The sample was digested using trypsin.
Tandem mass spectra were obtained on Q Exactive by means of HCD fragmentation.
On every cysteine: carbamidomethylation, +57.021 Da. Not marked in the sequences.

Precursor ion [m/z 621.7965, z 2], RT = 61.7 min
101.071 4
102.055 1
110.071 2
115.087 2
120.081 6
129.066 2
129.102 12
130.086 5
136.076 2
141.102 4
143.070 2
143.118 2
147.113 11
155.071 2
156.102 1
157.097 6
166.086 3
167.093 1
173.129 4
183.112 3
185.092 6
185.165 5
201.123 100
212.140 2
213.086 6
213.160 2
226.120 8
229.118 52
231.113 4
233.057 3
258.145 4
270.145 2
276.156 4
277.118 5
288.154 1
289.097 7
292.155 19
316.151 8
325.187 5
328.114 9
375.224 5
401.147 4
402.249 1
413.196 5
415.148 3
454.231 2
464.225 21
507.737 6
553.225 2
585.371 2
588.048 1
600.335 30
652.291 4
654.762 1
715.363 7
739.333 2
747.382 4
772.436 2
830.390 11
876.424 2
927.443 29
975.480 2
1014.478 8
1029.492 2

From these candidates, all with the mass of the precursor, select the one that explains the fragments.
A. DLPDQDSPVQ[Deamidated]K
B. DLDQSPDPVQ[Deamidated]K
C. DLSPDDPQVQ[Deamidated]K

Answer C: DLSPDDPQVQ[Deamidated]K.

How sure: very strong, 99%
Interpreted peaks: y1 +K 147.113, y2 +Q[Deamidated] 276.156, y3 +V 375.224, y5 +PQ 600.335, y6 +D 715.363, y7 +D 830.390, y8 +P 927.443, y8^2+ 464.225, y9 +S 1014.478, y9^2+ 507.737, b2 +DL 229.118, b3 +S 316.151, y1-H2O 129.102, y1-NH3 130.086, y2-H2O 258.145, y5-NH3^2+ 292.155, a2 201.123, a3 288.154, SP-CO internal 157.097, SP internal 185.092, PD internal 213.086, PQ internal 226.120, PQV internal 325.187, PDD internal 328.114, SPDD internal 415.148, PQVQ[Deamidated] internal 454.231, PDDPQ internal 553.225, PDDPQV internal 652.291, immonium Q 101.071